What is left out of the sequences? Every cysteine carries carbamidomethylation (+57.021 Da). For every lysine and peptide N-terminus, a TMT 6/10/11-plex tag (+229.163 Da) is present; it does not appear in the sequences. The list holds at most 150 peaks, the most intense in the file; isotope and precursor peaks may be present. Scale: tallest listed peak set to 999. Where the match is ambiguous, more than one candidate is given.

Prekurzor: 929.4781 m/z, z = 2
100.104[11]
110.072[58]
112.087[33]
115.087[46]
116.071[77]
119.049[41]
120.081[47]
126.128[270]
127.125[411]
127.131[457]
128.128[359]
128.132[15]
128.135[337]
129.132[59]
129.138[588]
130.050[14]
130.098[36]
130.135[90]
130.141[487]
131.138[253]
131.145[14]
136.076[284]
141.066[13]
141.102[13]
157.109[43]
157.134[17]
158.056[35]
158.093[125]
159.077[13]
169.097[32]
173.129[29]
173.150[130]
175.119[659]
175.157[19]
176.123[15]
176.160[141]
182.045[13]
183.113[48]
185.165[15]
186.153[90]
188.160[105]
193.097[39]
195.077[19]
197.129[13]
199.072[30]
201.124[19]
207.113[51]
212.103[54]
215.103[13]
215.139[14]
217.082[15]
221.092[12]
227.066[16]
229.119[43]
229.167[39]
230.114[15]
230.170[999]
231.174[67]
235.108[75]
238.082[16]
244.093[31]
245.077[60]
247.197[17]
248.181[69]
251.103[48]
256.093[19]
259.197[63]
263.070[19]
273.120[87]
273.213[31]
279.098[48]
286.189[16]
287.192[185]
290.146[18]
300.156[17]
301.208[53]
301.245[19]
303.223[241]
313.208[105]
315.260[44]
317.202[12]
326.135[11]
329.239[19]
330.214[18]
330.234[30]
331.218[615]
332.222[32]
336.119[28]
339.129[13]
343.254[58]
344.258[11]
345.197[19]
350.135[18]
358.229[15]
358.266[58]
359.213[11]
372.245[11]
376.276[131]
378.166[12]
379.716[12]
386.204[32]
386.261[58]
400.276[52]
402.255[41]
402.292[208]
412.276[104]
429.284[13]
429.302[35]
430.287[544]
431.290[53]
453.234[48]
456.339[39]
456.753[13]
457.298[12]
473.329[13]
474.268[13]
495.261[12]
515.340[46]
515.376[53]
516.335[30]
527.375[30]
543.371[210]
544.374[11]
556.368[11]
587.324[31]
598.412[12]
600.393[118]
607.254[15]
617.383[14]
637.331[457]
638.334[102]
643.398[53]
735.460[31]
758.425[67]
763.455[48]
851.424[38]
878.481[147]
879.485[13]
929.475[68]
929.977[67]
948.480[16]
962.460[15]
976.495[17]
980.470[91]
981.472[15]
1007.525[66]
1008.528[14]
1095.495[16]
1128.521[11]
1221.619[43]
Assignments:
* 230.17 = cleaved tag
* 175.12 = y_1
* 331.22 = b_1
* 129.14 = reporter
* 430.29 = b_2
* 130.14 = reporter
* 127.13 = reporter
* 637.33 = y_5
* 127.13 = reporter
* 128.13 = reporter
* 128.14 = reporter
* 136.08 = imm(Y)
* 126.13 = reporter
* 131.14 = reporter
* 303.22 = a_1
* 543.37 = b_3
* 402.29 = a_2
* 878.48 = b_6
* 158.09 = y_1-NH3
* 600.39 = b_4
* 412.28 = b_2-H2O
* 638.33 = y_5 isotope
* 980.47 = y_8
* 130.14 = reporter
* 273.12 = y_2-NH3
* 235.11 = internal-YA
* 929.48 = p++
* 231.17 = cleaved tag isotope
* 929.98 = p++ isotope
* 1007.53 = b_7
* 245.08 = internal-DE
* 129.13 = reporter
* 431.29 = b_2 isotope
* 515.38 = a_3
* 207.11 = internal-YA-CO
* 251.10 = internal-YD-CO
* 279.10 = internal-YD
* 763.46 = b_5
* 1221.62 = b_9
* 229.12 = internal-EV
* 157.11 = y_1-H2O
* 193.10 = internal-GY-CO
* 851.42 = y_7
* 112.09 = imm(R-NH3)
* 386.20 = y_3-NH3
* 332.22 = b_1 isotope
* 735.46 = a_5
* 336.12 = internal-GYD
* 201.12 = internal-EV-CO
* 290.15 = y_2
* 350.14 = internal-DYA
* 300.16 = internal-AID
* 227.07 = internal-DE-H2O
* 1095.50 = y_9
* 176.12 = y_1 isotope
* 962.46 = y_8-H2O
* 981.47 = y_8 isotope
* 128.13 = reporter
* 217.08 = internal-DE-CO
* 1008.53 = b_7 isotope
* 131.15 = reporter
* 215.10 = internal-VD
* 879.49 = b_6 isotope
* 474.27 = y_4
* 378.17 = internal-VDY
* 221.09 = internal-GY
* 544.37 = b_3 isotope
Call: TVIGYDEVDYAIDR
Probability: 99%
Not ruled out: none in contention
Precursor mass error: +3.1 ppm; Matched intensity: 76%; Bonds covered: 11 of 13; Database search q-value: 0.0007; Organism: Emiliania huxleyi; Neutral mass: 1856.942 Da; Order not fixed by the main ion series: V8-D9, A11-I12

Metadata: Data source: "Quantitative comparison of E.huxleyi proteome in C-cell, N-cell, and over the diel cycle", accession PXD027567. Material from Emiliania huxleyi was analysed. The digesting enzyme was trypsin. Mass spectrometer: Q Exactive HF. Fragmentation method: HCD.